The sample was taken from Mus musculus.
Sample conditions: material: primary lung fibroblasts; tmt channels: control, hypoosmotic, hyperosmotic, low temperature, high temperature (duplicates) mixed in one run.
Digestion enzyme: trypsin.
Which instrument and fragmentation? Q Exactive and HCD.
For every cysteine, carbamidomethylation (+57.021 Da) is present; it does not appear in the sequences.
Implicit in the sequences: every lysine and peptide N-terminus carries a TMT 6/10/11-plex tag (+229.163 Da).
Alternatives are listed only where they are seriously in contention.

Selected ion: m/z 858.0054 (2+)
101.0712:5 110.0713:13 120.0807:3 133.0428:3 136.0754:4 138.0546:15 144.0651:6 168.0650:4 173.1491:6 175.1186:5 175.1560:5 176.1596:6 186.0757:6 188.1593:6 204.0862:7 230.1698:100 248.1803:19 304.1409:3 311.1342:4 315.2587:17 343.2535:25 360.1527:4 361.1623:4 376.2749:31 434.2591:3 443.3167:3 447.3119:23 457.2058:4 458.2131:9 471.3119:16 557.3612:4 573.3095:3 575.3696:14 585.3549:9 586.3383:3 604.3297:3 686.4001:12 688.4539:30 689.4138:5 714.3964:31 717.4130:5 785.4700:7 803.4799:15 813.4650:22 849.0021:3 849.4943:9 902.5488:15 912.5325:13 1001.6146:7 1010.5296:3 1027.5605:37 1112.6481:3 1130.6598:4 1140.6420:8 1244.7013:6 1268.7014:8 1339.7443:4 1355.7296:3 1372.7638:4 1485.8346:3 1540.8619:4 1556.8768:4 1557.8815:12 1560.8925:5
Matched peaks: y1 376.2749, y2 447.3119, y3 575.3696, y4 688.4539, y5 803.4799, y6 902.5488, y7 1001.6146, y8 1130.6598, y9 1244.7013, y10 1372.7638, b1 343.2535, b2 471.3119, b3 585.3549, b4 714.3964, b5 813.4650, b6 912.5325, b7 1027.5605, b8 1140.6420, b9 1268.7014, b10 1339.7443, y5-H2O 785.4700, y8-H2O 1112.6481, y10-NH3 1355.7296, b7-NH3 1010.5296, a1 315.2587, a2 443.3167, a3 557.3612, a4 686.4001, precursor-H2O++ 849.0021, precursor-NH3++ 849.4943, imm. Q 101.0712, cleaved tag 230.1698
Possible sequences:
  LQNEVVDLQAK, high
Protein: FYVE and coiled-coil domain-containing protein 1 (Fyco1, Q8VDC1); Observed mass: 1713.996 Da; Residues whose order the peaks leave open: none